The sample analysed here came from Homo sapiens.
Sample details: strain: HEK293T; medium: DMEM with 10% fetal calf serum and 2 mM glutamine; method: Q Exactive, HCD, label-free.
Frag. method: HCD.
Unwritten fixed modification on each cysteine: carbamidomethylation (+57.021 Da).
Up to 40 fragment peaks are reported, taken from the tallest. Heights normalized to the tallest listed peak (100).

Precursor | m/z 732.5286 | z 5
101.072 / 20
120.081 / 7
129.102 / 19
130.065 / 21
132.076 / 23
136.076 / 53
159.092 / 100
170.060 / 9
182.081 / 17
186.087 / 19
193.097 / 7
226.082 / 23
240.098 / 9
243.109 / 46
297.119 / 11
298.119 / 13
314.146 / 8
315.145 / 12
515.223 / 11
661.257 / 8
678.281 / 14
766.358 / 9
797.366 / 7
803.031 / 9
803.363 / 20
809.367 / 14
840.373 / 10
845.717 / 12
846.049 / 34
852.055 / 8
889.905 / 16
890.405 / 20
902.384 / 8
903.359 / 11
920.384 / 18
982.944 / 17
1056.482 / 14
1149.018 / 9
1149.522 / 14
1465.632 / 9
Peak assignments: immonium Q 101.07, immonium F 120.08, immonium Y 136.08, immonium W 159.09, y1 182.08, int. QG 186.09, b2-NH3 226.08, b2 243.11, int. QQG 314.15, int. QW 315.15, b5 515.22, b6-NH3 661.26, b6 678.28, y12++ 797.37, y14++ 889.91, y14++ iso1 890.41, b8-H2O 902.38, b8-NH3 903.36, b8 920.38, y15++ 982.94, y16++ 1056.48, y18++ 1149.02, y18++ iso1 1149.52, y11 1465.63
Best match: NQSQGYNQWQQGQFWGQKPWSQHYHQGYY (confidence 90%)
Mods: none
Monoisotopic mass: 3657.5987 Da
Bonds covered: 11 of 28
Measured neutral mass: 3657.607 Da